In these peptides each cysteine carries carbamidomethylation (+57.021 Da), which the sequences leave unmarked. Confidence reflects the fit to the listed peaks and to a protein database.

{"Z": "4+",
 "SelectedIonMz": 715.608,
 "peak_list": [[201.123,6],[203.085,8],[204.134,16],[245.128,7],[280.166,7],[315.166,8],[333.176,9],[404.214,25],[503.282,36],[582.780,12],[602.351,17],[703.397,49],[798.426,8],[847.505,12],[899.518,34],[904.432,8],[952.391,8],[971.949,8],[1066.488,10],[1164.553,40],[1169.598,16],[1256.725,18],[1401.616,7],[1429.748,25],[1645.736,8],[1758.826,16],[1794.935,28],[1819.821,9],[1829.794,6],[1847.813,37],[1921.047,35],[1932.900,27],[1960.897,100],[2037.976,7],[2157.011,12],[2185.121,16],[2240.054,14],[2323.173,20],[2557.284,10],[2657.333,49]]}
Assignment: AMTYAHNYLGQTDHPFLPVTVVAEGK
Reliability: 99%
Mods: none
Monoisotopic mass: 2858.4061 Da
Explained intensity: 69%
Cleavages seen: 13 of 25
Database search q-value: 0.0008
Precursor neutral mass: 2858.403 Da
Stretches of unproven order: A1-M2, T3-H6, N7-Y8, G10-H14, P15-F16, P18-V19, G25-K26
Ion assignments: b17 = 1960.897, y24 = 2657.333, y7 = 703.397, b16 = 1847.813, y5 = 503.282, y9 = 899.518, y17 = 1794.935, a17 = 1932.900, y4 = 404.214, y12 = 1256.725, y6 = 602.351, y2 = 204.134, y20 = 2185.121, b20-H2O = 2240.054, b19 = 2157.011, a16 = 1819.821, y3 = 333.176, b8 = 952.391, b17-H2O(2+) = 971.949, b2 = 203.085, y3-H2O = 315.166, int. PF = 245.128, b16-H2O = 1829.794, int. VT = 201.123

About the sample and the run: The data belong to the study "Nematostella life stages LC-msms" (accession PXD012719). Species sampled: Nematostella vectensis. Proteins were digested with trypsin. Instrument used: Q Exactive. Multiply charged fragments may be listed at their singly charged m/z, since the data were charge-deconvoluted.